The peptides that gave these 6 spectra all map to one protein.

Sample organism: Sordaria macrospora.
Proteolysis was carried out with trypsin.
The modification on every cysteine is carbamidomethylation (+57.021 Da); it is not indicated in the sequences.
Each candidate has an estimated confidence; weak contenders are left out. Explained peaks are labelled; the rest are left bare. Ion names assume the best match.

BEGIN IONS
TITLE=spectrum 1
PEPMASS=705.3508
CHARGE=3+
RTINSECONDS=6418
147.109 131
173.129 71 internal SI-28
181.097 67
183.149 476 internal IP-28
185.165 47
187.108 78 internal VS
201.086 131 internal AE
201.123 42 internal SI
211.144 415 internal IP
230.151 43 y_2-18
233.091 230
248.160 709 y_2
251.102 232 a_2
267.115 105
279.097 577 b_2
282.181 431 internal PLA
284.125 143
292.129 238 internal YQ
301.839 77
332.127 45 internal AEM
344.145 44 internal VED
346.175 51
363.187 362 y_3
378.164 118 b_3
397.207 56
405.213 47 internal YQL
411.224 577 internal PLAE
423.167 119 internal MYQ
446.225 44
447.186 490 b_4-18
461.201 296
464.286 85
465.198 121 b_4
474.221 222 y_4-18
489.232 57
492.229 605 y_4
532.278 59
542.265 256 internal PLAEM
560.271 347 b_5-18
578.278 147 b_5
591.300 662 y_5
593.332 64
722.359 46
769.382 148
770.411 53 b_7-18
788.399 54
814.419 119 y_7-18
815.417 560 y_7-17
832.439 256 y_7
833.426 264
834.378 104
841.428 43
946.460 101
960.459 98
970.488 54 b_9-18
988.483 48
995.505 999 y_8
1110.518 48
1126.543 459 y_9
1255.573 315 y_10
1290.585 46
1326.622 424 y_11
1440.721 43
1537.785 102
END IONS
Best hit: YDVSIPLAEMYQLVEDTK
Est. probability: 99%

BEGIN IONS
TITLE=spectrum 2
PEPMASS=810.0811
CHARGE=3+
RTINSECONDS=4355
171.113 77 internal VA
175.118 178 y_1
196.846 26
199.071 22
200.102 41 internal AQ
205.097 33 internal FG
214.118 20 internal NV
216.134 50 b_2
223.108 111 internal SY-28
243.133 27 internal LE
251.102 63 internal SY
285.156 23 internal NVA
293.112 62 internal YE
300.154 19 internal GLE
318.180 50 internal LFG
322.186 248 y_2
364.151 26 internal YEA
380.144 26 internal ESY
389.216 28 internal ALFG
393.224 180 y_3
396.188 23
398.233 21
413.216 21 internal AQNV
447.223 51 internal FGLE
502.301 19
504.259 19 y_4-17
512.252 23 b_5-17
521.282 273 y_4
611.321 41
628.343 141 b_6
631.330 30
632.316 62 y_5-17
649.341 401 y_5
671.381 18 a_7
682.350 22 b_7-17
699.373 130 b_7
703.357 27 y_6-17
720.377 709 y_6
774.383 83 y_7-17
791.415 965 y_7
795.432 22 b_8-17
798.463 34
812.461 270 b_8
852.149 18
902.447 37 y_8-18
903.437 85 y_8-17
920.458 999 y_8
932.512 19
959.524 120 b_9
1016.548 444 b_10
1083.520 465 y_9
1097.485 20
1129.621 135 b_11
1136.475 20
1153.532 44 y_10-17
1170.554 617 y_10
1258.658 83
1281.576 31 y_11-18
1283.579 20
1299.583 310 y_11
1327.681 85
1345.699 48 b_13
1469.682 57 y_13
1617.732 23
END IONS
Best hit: SKAQNVALFGLESYEAAQQAFR
Est. probability: 99%

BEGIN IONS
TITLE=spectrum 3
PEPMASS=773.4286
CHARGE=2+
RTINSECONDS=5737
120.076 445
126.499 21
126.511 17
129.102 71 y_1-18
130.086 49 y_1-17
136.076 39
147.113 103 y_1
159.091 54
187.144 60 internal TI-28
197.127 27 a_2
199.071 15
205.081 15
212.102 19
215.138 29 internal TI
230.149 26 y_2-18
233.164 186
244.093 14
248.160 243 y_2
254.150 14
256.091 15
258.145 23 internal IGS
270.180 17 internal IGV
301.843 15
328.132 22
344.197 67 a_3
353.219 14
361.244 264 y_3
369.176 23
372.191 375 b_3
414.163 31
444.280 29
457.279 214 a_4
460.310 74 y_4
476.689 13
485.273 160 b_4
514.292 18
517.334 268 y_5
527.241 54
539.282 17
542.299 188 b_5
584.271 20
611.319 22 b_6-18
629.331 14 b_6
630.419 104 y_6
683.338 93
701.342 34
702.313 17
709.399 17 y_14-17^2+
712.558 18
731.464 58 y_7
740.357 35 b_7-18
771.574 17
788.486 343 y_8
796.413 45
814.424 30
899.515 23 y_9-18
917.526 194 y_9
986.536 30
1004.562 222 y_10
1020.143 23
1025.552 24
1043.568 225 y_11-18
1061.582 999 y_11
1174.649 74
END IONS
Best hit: [Gln->pyro-Glu]-QLFIGSEGTIGVITK
Est. probability: 99%

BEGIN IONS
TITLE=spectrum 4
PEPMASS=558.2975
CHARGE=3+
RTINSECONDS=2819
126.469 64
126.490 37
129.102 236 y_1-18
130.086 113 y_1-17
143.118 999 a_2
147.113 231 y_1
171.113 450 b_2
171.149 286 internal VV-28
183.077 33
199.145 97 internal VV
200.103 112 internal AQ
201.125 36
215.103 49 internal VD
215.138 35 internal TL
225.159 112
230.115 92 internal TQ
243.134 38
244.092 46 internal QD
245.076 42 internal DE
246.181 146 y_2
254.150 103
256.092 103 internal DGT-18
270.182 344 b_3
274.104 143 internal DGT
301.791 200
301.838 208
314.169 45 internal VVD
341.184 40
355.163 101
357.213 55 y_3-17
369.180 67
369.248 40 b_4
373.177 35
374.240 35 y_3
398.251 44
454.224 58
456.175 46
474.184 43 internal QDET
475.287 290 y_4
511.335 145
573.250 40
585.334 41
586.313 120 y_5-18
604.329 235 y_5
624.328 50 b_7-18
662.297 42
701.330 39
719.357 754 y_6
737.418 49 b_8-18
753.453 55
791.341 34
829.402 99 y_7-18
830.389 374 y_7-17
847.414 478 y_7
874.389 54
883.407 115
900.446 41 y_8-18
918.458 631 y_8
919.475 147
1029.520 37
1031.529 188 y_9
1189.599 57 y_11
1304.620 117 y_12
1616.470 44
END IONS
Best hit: GIVVDGTLAQDETQVK
Est. probability: 99%

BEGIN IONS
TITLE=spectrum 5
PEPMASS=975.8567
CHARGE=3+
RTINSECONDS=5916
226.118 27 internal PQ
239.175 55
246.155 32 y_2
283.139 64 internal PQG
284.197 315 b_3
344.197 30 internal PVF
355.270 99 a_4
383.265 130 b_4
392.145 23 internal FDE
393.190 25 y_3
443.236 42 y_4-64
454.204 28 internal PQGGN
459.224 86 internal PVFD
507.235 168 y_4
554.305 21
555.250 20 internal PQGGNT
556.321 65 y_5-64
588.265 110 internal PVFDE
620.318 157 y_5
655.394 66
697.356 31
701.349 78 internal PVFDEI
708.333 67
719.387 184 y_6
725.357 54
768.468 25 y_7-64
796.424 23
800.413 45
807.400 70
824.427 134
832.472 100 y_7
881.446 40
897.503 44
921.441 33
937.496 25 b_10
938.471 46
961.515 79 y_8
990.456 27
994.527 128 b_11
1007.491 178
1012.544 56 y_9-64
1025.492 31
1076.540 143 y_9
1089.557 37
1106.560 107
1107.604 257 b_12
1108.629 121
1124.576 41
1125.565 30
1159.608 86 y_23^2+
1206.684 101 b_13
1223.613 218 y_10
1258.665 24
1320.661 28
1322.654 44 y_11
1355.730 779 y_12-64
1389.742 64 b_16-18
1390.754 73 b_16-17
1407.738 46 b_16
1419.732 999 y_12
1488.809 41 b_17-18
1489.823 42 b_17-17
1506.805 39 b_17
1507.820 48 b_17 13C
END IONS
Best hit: LAVVPQGGNTGLVGGSVPVFDEIVLNM[Oxidation]AR
Est. probability: 99%

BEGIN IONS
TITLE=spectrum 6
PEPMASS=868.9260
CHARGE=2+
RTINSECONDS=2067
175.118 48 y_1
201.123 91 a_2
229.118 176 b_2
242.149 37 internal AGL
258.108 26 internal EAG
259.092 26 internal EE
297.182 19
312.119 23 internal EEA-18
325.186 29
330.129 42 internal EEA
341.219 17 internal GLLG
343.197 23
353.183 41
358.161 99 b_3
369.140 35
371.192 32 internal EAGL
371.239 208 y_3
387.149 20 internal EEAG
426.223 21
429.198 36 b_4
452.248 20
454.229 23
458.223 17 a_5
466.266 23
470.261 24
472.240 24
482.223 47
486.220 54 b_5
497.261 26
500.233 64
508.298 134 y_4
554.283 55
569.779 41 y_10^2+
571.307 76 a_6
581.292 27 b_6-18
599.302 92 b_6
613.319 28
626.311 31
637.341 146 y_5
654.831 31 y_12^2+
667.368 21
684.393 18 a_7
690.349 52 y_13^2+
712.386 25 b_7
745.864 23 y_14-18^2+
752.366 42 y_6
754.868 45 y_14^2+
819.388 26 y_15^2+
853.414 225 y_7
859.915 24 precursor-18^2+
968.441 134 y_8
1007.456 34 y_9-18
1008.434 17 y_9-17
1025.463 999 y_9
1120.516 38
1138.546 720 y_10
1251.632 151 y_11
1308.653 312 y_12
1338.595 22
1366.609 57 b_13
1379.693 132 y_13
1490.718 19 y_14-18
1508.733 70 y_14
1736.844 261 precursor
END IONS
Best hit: VEEAGLLGDTDEHPVR
Est. probability: 99%

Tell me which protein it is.
D-lactate dehydrogenase (cytochrome) (SMACR_02202, A0A8S8ZRL6).

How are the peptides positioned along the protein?
LAVVPQGGNTGLVGGSVPVFDEIVLNMAR (147-175), QLFIGSEGTIGVITK (276-290), SKAQNVALFGLESYEAAQQAFR (299-320), GIVVDGTLAQDETQVK (389-404), YDVSIPLAEMYQLVEDTK (426-443), VEEAGLLGDTDEHPVR (446-461).

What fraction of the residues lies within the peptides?
They account for 116 of the protein's 543 residues (21%).